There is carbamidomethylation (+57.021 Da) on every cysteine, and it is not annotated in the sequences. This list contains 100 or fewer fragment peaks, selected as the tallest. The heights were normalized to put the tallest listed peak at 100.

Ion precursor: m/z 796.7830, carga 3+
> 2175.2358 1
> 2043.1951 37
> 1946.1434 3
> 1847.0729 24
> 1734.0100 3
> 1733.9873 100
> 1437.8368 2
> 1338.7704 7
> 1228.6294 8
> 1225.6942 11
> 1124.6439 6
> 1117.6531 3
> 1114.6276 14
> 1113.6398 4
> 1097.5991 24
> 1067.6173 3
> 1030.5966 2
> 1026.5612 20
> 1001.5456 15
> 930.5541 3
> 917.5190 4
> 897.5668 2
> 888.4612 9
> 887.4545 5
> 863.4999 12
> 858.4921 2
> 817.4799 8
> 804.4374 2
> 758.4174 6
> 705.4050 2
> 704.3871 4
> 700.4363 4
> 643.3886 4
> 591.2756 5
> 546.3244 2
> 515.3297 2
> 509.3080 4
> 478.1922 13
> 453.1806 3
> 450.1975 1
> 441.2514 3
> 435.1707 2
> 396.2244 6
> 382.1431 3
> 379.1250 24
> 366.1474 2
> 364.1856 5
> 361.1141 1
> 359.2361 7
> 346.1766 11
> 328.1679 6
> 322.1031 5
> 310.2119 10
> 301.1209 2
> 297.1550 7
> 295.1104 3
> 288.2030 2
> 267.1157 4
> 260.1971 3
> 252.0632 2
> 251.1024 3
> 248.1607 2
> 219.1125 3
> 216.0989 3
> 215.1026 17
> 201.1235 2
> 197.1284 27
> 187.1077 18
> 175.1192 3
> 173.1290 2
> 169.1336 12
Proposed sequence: DVMPVIPAQVITGHILSAGQLTK (99%)
Error: +1.1 ppm
Explained intensity: 56%
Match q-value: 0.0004
From protein: Multifunctional protein CAD (NEMVEDRAFT_v1g189113, A7SF31)
Taxon: Nematostella vectensis
Assigned peaks:
- 169.1336: int. PV-CO
- 173.1290: int. LS-CO
- 187.1077: a2
- 197.1284: int. PV
- 201.1235: int. LS
- 215.1026: b2
- 216.0989: int. SAG
- 248.1607: y2
- 297.1550: int. PAQ
- 310.2119: int. PVI
- 328.1679: int. VMP
- 396.2244: int. PAQV
- 441.2514: int. MPVI
- 509.3080: int. PAQVI
- 546.3244: y5
- 704.3871: y7
- 817.4799: y8
- 858.4921: y17-H2O^2
- 930.5541: y9
- 1067.6173: y10
- 1124.6439: y11
- 1225.6942: y12
- 1338.7704: y13
- 1437.8368: y14
- 1733.9873: y17
- 1847.0729: y18
- 1946.1434: y19
- 2043.1951: y20

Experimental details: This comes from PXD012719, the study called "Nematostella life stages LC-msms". Organism of origin: Nematostella vectensis. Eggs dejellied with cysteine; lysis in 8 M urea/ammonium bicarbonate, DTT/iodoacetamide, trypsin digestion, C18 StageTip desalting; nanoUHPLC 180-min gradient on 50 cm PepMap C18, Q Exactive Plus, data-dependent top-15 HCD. Cleavage enzyme: trypsin. Note that fragments of known charge are reported as if singly charged.